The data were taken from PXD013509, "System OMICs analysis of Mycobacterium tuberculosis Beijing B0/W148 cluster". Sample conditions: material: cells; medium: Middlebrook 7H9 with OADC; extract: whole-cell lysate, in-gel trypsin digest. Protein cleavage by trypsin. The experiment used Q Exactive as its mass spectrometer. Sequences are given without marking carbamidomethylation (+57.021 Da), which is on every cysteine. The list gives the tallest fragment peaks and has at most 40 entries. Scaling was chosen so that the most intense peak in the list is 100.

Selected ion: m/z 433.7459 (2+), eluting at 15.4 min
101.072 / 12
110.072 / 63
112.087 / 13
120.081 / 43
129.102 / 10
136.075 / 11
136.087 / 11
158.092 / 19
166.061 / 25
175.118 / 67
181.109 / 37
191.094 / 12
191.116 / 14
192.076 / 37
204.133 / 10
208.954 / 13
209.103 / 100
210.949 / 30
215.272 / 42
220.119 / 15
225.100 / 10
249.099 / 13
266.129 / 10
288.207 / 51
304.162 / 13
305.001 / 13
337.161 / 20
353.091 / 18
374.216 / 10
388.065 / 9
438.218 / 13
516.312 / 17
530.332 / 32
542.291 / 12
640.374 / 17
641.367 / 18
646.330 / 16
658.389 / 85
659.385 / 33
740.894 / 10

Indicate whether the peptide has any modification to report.
Modifications to report: none.

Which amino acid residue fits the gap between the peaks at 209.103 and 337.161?
They sit 128.058 apart, and that matches glutamine (Q) (residue mass 128.059).

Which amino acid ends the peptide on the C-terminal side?
Residue: arginine (R).

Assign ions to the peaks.
mz,ion
175.12,y1 +R
288.21,y2 +L
530.33,y4 +LE
658.39,y5 +Q
209.10,b2 +AH
337.16,b3 +Q
158.09,y1-17
640.37,y5-18
641.37,y5-17
191.09,b2-18
181.11,a2
101.07,Q immonium
110.07,H immonium
112.09,R-17 immonium

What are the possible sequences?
{"AHQLELR": "high"}

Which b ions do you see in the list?
b2 and b3.